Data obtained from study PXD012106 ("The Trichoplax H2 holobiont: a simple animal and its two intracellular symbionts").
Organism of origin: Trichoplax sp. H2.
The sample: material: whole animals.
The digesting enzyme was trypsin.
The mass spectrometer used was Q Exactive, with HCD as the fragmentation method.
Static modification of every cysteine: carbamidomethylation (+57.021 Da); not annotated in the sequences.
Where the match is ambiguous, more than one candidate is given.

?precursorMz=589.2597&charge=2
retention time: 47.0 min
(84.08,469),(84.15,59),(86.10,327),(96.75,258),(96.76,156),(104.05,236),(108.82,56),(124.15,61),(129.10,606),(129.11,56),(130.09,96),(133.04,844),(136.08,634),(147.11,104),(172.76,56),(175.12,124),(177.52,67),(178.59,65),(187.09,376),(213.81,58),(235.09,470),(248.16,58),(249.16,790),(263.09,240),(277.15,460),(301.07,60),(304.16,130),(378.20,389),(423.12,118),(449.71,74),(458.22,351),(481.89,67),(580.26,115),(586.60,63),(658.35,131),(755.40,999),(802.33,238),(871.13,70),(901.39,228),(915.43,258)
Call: MMCPPKEER [confident]
PTMs: only the fixed ones; Formula: C47H80N14O15S3; Monoisotopic mass: 1176.5090 Da; Share of listed intensity explained: 48%; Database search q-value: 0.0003; Order not shown by the fragments: P5-E7
Peaks accounted for: y(6) = 755.40, imm(C(cam)) = 133.04, a(2) = 235.09, imm(K-NH3) = 84.08, y(6)^2 = 378.20, y(7)^2 = 458.22, y(7) = 915.43, b(2) = 263.09, imm(M) = 104.05, y(5) = 658.35, y(2) = 304.16, y(1) = 175.12, b(3) = 423.12, y(7)-NH3^2 = 449.71